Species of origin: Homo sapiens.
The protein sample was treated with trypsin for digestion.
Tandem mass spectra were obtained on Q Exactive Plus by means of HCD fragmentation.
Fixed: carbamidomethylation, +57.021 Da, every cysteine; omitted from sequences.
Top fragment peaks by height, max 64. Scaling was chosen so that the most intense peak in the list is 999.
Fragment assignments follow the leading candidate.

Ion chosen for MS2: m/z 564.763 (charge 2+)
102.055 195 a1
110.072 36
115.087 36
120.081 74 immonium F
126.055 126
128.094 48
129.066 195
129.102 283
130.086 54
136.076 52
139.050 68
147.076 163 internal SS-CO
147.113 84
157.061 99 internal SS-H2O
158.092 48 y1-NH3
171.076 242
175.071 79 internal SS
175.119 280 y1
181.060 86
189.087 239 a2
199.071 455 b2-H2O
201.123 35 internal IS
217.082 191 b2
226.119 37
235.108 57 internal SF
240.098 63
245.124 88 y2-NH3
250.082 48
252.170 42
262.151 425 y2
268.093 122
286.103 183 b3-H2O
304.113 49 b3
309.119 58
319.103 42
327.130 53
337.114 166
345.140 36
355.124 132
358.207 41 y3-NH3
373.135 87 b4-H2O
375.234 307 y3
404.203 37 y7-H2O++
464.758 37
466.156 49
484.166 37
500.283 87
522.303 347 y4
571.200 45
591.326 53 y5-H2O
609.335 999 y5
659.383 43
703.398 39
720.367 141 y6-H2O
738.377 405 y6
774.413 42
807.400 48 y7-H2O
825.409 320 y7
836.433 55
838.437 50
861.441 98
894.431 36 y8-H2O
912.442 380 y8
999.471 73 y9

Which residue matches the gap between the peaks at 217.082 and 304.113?
The two peaks differ by 87.031; this matches serine (S), residue mass 87.032.

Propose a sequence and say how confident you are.
1) ESSSESFISR | 0.99

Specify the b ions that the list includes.
b2 and b3.